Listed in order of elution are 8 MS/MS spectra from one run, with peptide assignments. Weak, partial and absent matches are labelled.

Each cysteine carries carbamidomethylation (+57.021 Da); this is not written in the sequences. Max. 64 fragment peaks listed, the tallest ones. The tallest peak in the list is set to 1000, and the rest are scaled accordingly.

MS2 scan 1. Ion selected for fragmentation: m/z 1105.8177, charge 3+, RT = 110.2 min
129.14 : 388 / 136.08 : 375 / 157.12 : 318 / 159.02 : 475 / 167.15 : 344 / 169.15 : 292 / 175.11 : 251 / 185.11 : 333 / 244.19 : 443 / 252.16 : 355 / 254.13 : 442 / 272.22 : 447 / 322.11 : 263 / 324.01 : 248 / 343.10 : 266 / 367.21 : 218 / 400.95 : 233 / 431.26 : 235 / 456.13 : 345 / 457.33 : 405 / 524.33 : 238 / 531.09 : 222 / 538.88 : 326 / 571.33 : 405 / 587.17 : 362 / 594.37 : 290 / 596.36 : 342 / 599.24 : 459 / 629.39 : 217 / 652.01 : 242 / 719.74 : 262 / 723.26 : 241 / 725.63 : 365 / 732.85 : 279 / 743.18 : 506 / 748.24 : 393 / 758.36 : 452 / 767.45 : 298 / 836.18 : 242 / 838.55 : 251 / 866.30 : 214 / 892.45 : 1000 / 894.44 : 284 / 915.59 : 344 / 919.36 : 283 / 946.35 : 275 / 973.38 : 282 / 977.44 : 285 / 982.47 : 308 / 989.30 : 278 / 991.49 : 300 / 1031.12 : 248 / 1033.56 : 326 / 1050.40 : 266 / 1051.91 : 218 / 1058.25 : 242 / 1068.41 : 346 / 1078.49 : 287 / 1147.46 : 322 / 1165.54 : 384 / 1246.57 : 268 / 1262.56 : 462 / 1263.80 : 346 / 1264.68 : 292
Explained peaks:
m/z 175.11: y1
m/z 748.24: y8
m/z 892.45: y10
m/z 991.49: y11
m/z 1078.49: y12
m/z 1165.54: y13
m/z 1262.56: y14
m/z 767.45: y17++
m/z 252.16: b2
m/z 456.13: b4
m/z 587.17: b5
m/z 157.12: y1-H2O
m/z 973.38: y11-H2O
m/z 743.18: b7-H3PO4
m/z 159.02: immonium W
Suggested sequence: HNFGMSS[+79.9663]PASSPVTWDPSSPSSVGSPTSGSGSR with an M+1 precursor - 45% or HNFGMSSPASS[+79.9663]PVTWDPSSPSSVGSPTSGSGSR with an M+1 precursor - 20% or HNFGMS[+79.9663]SPASSPVTWDPSSPSSVGSPTSGSGSR with an M+1 precursor - 10% or HNFGMSSPAS[+79.9663]SPVTWDPSSPSSVGSPTSGSGSR with an M+1 precursor - 5%
The peaks do not settle the modification site.

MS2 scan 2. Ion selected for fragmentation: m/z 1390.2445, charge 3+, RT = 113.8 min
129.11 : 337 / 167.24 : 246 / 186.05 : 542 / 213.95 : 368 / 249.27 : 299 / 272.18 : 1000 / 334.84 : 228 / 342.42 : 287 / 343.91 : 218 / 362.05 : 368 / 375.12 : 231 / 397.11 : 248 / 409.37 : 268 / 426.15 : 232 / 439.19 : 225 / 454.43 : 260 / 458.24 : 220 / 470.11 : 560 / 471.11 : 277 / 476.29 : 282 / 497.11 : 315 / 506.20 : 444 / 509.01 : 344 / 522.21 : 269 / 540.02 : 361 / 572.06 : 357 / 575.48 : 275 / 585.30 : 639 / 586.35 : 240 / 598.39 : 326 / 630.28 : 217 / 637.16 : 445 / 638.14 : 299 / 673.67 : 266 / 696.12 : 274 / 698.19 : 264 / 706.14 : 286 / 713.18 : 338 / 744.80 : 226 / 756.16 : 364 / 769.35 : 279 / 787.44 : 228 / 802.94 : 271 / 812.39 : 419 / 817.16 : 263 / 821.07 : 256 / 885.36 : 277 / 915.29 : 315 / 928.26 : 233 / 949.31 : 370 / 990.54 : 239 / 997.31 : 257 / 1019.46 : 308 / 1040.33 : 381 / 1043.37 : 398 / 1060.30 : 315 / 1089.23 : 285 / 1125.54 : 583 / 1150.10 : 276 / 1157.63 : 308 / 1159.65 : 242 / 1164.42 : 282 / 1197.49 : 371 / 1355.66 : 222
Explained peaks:
m/z 272.18: y2
m/z 342.42: y5++
m/z 1355.66: y22++
m/z 915.29: b8
m/z 458.24: b8++
m/z 1159.65: b10
m/z 673.67: b12++
m/z 787.44: b14++
m/z 949.31: b17++
m/z 470.11: y4-H3PO4
m/z 585.30: y5-H3PO4
m/z 713.18: y6-H3PO4
m/z 812.39: y7-H3PO4
m/z 1043.37: y17-H3PO4++
m/z 769.35: b7-NH3
m/z 249.27: a2
m/z 586.35: y5-H3PO4 13C
Suggested sequence: IYGKPVQEEDADIDNLPSDEEPY[+79.9663]TNDDDVQDS[+79.9663]EPR with an M+1 precursor - 30% or IYGKPVQEEDADIDNLPS[+79.9663]DEEPYTNDDDVQDS[+79.9663]EPR with an M+1 precursor - 30% or IYGKPVQEEDADIDNLPSDEEPYT[+79.9663]NDDDVQDS[+79.9663]EPR with an M+1 precursor - 25%
The peaks do not settle the modification site.

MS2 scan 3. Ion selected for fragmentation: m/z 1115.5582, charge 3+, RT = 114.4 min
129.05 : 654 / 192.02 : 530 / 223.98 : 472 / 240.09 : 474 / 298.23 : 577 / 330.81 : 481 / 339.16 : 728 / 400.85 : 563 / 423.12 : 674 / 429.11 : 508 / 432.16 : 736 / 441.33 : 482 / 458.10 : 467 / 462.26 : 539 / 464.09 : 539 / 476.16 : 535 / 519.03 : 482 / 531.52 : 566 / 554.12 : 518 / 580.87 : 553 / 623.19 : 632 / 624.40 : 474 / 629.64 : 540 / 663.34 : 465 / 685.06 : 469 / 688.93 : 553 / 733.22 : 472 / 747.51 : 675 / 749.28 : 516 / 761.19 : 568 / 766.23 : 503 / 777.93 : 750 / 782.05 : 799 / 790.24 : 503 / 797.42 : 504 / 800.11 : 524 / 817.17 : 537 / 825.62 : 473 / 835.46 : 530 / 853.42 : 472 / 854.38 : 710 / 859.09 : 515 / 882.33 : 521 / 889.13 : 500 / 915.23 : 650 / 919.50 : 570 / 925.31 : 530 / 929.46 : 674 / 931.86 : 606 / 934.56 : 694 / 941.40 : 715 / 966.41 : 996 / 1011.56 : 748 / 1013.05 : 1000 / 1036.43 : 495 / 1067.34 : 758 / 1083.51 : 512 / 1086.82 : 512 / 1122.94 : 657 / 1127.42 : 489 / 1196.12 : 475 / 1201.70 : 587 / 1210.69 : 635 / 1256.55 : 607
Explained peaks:
m/z 432.16: y4
m/z 519.03: y5
m/z 733.22: y7
m/z 1036.43: y10
m/z 1210.69: y12
m/z 790.24: y16++
m/z 766.23: b7
m/z 853.42: b8
m/z 966.41: b9
m/z 129.05: y1-H2O
m/z 1067.34: b20++ or b10
Suggested sequence: AVTRPQLSLTSNS[+79.9663]NTDLALASSSTDTLSSPTK with an M+1 precursor - 25% or AVTRPQLSLTS[+79.9663]NSNTDLALASSSTDTLSSPTK with an M+1 precursor - 20% or AVTRPQLSLTSNSNT[+79.9663]DLALASSSTDTLSSPTK with an M+1 precursor - 15% or AVTRPQLSLTSNSNTDLALAS[+79.9663]SSTDTLSSPTK with an M+1 precursor - 10% or anything else - 30%
The peaks do not settle the modification site.

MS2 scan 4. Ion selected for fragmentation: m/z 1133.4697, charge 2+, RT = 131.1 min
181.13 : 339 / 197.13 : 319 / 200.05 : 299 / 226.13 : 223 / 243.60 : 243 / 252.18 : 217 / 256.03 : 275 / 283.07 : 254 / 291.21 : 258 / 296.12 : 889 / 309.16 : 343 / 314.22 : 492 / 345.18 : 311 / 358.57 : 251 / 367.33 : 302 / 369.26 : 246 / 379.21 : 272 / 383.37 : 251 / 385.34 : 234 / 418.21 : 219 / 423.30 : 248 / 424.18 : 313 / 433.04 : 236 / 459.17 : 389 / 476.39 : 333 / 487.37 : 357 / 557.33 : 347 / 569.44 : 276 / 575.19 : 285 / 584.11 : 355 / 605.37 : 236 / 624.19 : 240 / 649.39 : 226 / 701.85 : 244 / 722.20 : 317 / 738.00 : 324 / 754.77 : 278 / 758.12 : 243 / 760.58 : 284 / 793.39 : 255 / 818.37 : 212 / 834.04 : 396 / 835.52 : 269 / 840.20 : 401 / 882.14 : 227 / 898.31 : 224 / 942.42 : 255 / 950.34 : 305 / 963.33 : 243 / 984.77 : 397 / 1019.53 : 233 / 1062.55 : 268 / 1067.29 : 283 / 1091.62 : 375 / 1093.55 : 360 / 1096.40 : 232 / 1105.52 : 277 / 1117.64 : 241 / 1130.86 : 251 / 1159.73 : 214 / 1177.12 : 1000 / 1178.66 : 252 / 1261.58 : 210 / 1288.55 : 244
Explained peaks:
m/z 291.21: y3
m/z 476.39: y5
m/z 624.19: y11++
m/z 314.22: b3
m/z 385.34: b4
m/z 1019.53: y19-H3PO4++
m/z 296.12: b3-H2O
m/z 367.33: b4-H2O
Suggested sequence: EIAAFPM[+15.9949]LEMS[+79.9663]DDENNASGK with an M+1 precursor - 25% or EIAAFPMLEM[+15.9949]S[+79.9663]DDENNASGK with an M+1 precursor - 20% or EIAAFPMLEM[+15.9949]SDDENNAS[+79.9663]GK with an M+1 precursor - 5% or anything else - 50%
The peaks do not settle the modification site.

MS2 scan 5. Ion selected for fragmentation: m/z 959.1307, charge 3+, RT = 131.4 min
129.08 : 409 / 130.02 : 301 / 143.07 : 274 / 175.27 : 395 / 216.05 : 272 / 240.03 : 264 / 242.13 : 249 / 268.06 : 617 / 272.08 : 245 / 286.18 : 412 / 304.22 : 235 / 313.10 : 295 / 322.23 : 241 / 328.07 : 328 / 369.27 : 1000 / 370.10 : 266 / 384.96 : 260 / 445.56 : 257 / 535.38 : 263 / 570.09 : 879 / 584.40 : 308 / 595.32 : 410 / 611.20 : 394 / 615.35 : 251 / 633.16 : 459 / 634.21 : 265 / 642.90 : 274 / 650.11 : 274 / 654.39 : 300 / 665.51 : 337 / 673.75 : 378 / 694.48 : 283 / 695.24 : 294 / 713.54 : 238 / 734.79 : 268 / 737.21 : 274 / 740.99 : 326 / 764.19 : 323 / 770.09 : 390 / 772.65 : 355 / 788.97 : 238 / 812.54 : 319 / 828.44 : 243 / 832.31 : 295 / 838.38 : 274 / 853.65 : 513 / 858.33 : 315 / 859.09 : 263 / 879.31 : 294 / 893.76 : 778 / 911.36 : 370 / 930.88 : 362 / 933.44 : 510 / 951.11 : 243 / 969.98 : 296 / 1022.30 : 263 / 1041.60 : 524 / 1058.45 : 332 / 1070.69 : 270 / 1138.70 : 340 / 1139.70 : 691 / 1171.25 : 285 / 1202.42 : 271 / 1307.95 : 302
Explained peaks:
m/z 175.27: y1
m/z 272.08: y2
m/z 369.27: y3
m/z 595.32: y5
m/z 694.48: y6
m/z 1041.60: y9
m/z 1138.70: y10
m/z 713.54: y13++
m/z 911.36: y16++
m/z 304.22: b3
m/z 828.44: b7
m/z 584.40: b10++
m/z 1022.30: b18++
m/z 535.38: b10-H3PO4++
m/z 570.09: y15+++ or y10++
m/z 370.10: y3 13C
Suggested sequence: DTSVPFT[+79.9663]PKNS[+79.9663]DGTEPPLHVLIPPR with an M+1 precursor - 60% or DTS[+79.9663]VPFTPKNS[+79.9663]DGTEPPLHVLIPPR with an M+1 precursor - 10% or DT[+79.9663]SVPFTPKNS[+79.9663]DGTEPPLHVLIPPR with an M+1 precursor - 10% or DTSVPFT[+79.9663]PKNSDGT[+79.9663]EPPLHVLIPPR with an M+1 precursor - 10%
The peaks do not settle the modification site.

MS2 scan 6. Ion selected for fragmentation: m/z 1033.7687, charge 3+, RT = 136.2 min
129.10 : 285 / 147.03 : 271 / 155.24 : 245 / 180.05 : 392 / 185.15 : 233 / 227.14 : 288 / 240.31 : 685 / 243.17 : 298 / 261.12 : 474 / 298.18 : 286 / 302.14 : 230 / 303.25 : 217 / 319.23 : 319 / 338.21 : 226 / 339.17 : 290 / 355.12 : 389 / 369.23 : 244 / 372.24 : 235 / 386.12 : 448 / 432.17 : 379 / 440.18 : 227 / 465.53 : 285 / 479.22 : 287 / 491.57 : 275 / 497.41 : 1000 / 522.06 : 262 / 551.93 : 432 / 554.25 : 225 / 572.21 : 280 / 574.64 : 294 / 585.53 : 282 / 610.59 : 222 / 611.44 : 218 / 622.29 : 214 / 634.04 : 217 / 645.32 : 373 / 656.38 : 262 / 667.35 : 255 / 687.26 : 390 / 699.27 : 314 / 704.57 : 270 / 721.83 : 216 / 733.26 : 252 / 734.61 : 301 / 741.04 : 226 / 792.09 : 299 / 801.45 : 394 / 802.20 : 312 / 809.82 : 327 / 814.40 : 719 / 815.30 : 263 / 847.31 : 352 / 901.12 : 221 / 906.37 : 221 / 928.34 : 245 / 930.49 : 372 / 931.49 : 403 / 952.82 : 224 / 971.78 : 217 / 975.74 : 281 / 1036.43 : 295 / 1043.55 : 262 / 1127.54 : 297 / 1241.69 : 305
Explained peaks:
m/z 147.03: y1
m/z 319.23: y3
m/z 432.17: y4
m/z 298.18: b2
m/z 687.26: b5
m/z 801.45: b6
m/z 930.49: b7
m/z 1043.55: b8
m/z 622.29: b10++
m/z 129.10: y1-H2O
m/z 372.24: y7-H3PO4++
m/z 928.34: y17++ or y8
Suggested sequence: HCLYLNELEAAEGSDDES[+79.9663]GSES[+79.9663]ILTAK with an M+1 precursor - 25% or HCLYLNELEAAEGSDDESGS[+79.9663]ES[+79.9663]ILTAK with an M+1 precursor - 20% or HCLYLNELEAAEGS[+79.9663]DDESGSES[+79.9663]ILTAK with an M+1 precursor - 15% or HCLYLNELEAAEGSDDES[+79.9663]GS[+79.9663]ESILTAK with an M+1 precursor - 15% or anything else - 25%
The peaks do not settle the modification site.

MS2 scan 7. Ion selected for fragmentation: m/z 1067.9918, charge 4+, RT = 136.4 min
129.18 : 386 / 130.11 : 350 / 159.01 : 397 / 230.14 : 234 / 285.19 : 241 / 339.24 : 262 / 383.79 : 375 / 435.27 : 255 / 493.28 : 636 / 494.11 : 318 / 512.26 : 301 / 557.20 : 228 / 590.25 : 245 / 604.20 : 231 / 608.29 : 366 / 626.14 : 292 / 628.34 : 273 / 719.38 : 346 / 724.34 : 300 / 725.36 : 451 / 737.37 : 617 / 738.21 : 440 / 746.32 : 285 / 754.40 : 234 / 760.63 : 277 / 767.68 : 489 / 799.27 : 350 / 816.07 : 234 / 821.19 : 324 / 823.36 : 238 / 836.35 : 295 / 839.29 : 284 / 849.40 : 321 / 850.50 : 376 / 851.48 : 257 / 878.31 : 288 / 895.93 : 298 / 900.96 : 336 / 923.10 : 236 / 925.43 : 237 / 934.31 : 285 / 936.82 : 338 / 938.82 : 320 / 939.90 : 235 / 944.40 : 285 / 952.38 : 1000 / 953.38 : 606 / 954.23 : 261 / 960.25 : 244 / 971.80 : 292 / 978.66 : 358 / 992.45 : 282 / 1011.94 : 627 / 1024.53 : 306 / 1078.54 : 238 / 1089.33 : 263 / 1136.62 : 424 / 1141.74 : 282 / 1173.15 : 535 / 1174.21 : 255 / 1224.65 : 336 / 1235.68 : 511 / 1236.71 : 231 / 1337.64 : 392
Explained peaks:
m/z 493.28: y5
m/z 608.29: y6
m/z 737.37: y7
m/z 850.50: y8
m/z 1078.54: y10
m/z 230.14: b2
m/z 839.29: b8
m/z 952.38: b9
m/z 1235.68: b12
m/z 129.18: y1-H2O
m/z 590.25: y6-H2O or y11++
m/z 159.01: immonium W
m/z 851.48: y8 13C
m/z 953.38: b9 13C
m/z 1236.71: b12 13C
Suggested sequence: DNTGNLSHIPGEWEAT[+79.9663]PATASTDVLSNETTEVIEDGSTTK with an M+1 precursor - 40% or DNTGNLSHIPGEWEATPATASTDVLS[+79.9663]NETTEVIEDGSTTK with an M+1 precursor - 15% or DNTGNLSHIPGEWEATPATASTDVLSNETT[+79.9663]EVIEDGSTTK with an M+1 precursor - 10% or DNTGNLSHIPGEWEATPATAS[+79.9663]TDVLSNETTEVIEDGSTTK with an M+1 precursor - 10% or anything else - 25%
The peaks do not settle the modification site.

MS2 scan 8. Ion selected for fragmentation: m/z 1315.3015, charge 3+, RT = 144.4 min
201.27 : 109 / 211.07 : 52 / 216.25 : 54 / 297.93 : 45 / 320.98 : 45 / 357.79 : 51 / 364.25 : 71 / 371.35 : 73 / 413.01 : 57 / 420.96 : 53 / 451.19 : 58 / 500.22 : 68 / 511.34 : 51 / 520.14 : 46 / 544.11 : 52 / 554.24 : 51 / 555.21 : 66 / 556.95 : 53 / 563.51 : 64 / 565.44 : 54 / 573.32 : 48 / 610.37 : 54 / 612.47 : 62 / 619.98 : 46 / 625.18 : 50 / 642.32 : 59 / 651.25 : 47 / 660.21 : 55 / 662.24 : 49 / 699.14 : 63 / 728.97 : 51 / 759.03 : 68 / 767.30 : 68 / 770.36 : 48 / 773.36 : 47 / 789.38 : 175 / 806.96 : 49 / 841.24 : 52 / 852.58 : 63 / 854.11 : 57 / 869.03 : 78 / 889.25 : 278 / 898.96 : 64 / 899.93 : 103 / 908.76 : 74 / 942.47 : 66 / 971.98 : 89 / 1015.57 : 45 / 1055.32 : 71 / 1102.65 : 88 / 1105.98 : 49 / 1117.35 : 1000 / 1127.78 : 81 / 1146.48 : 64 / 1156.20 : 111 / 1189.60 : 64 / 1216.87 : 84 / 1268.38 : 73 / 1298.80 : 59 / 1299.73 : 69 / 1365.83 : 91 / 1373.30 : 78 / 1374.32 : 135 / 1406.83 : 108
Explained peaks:
m/z 371.35: y3
m/z 612.47: y5
m/z 770.36: y7
m/z 1015.57: y10
m/z 1102.65: y11
m/z 1298.80: y13
m/z 1117.35: b22++
m/z 806.96: y17-H3PO4++
m/z 899.93: y19-H3PO4++
m/z 660.21: b7-H2O
m/z 773.36: b8-H2O
Suggested sequence: SSSESSLLDIDPIM[+15.9949]AQPTASSVASSS[+79.9663]PVSSASASLQPVR with an M+1 precursor - 45% or SSSESSLLDIDPIM[+15.9949]AQPTASSVAS[+79.9663]SSPVSSASASLQPVR with an M+1 precursor - 10% or SSSESSLLDIDPIM[+15.9949]AQPTASSVASS[+79.9663]SPVSSASASLQPVR with an M+1 precursor - 10% or anything else - 35%
The peaks do not settle the modification site.

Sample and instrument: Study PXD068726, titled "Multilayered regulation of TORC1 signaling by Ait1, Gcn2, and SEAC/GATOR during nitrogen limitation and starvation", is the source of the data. Organism(s): Saccharomyces cerevisiae. Enzymatic digestion was performed using trypsin. Spectra were acquired on Orbitrap Fusion Lumos. Fragments were measured at unit resolution, so match them within 0.5 m/z.